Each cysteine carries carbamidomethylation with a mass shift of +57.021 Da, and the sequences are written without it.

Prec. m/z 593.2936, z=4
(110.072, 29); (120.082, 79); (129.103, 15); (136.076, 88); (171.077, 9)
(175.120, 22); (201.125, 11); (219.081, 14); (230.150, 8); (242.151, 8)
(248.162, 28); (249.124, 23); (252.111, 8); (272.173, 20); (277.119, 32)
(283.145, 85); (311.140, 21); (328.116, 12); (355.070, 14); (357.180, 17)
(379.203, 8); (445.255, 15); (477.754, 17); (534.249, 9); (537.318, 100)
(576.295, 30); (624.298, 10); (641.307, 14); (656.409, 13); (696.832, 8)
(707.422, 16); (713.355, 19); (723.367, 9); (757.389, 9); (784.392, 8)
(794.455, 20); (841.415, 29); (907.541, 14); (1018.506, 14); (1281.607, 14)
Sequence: YFLQATHVQPDDIGAHMNVGR with an M+1 precursor
Assignment confidence: 0.90
Monoisotopic mass: 2368.1382 Da | Matched intensity: 55% | From protein: Protein O-mannosyl-transferase TMTC3 (TMTC3, Q6ZXV5) | Location: 468-488 | Protein's organism: Homo sapiens | Residues whose order the peaks leave open: Y1-F2, L3-Q9, P10-D12, N18-G20
Peaks accounted for:
(110.072, 29) [imm. H]; (120.082, 79) [imm. F]; (129.103, 15) [unknown]; (136.076, 88) [imm. Y]; (171.077, 9) [unknown]
(175.120, 22) [y1]; (201.125, 11) [unknown]; (219.081, 14) [unknown]; (230.150, 8) [unknown]; (242.151, 8) [int LQ]
(248.162, 28) [unknown]; (249.124, 23) [unknown]; (252.111, 8) [unknown]; (272.173, 20) [unknown]; (277.119, 32) [unknown]
(283.145, 85) [a2]; (311.140, 21) [b2]; (328.116, 12) [int PDD]; (355.070, 14) [unknown]; (357.180, 17) [y6++]
(379.203, 8) [unknown]; (445.255, 15) [y4]; (477.754, 17) [y9++]; (534.249, 9) [unknown]; (537.318, 100) [unknown]
(576.295, 30) [y5]; (624.298, 10) [unknown]; (641.307, 14) [y12++]; (656.409, 13) [unknown]; (696.832, 8) [unknown]
(707.422, 16) [unknown]; (713.355, 19) [y6]; (723.367, 9) [unknown]; (757.389, 9) [unknown]; (784.392, 8) [y7]
(794.455, 20) [unknown]; (841.415, 29) [y8]; (907.541, 14) [unknown]; (1018.506, 14) [unknown]; (1281.607, 14) [y12]

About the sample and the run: This sample is of Homo sapiens origin. Digestion of the proteins employed trypsin. Fragmentation type: HCD.